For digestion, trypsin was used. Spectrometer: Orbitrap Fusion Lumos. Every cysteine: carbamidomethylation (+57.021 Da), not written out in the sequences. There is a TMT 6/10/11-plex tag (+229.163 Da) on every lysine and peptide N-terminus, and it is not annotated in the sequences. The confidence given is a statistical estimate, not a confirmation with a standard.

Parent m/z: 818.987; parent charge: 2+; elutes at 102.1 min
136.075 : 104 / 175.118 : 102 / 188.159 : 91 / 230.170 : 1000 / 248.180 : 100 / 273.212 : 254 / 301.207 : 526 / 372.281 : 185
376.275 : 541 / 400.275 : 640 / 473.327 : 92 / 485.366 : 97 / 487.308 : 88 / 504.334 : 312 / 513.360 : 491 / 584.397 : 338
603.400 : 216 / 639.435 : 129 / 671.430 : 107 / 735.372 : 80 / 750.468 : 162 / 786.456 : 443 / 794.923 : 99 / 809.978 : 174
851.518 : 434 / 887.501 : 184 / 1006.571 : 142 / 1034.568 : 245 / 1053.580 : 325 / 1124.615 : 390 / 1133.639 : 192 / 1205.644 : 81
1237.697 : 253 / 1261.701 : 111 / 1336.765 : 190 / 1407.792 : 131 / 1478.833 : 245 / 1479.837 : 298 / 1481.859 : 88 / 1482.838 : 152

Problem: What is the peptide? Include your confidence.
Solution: AVLASDTFVQK [99%]

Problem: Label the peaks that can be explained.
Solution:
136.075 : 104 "?" / 175.118 : 102 "?" / 188.159 : 91 "?" / 230.170 : 1000 "whole tag" / 248.180 : 100 "?" / 273.212 : 254 "a1" / 301.207 : 526 "b1" / 372.281 : 185 "a2"
376.275 : 541 "y1" / 400.275 : 640 "b2" / 473.327 : 92 "?" / 485.366 : 97 "a3" / 487.308 : 88 "y2-NH3" / 504.334 : 312 "y2" / 513.360 : 491 "b3" / 584.397 : 338 "b4"
603.400 : 216 "y3" / 639.435 : 129 "?" / 671.430 : 107 "b5" / 735.372 : 80 "?" / 750.468 : 162 "y4" / 786.456 : 443 "b6" / 794.923 : 99 "?" / 809.978 : 174 "precursor-H2O²⁺"
851.518 : 434 "y5" / 887.501 : 184 "b7" / 1006.571 : 142 "a8" / 1034.568 : 245 "b8" / 1053.580 : 325 "y7" / 1124.615 : 390 "y8" / 1133.639 : 192 "b9" / 1205.644 : 81 "?"
1237.697 : 253 "y9" / 1261.701 : 111 "b10" / 1336.765 : 190 "y10" / 1407.792 : 131 "?" / 1478.833 : 245 "?" / 1479.837 : 298 "?" / 1481.859 : 88 "?" / 1482.838 : 152 "?"

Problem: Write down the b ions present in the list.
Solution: b1, b2, b3, b4, b5, b6, b7, b8, b9 and b10.

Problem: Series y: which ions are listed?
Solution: y1, y2, y3, y4, y5, y7, y8, y9 and y10.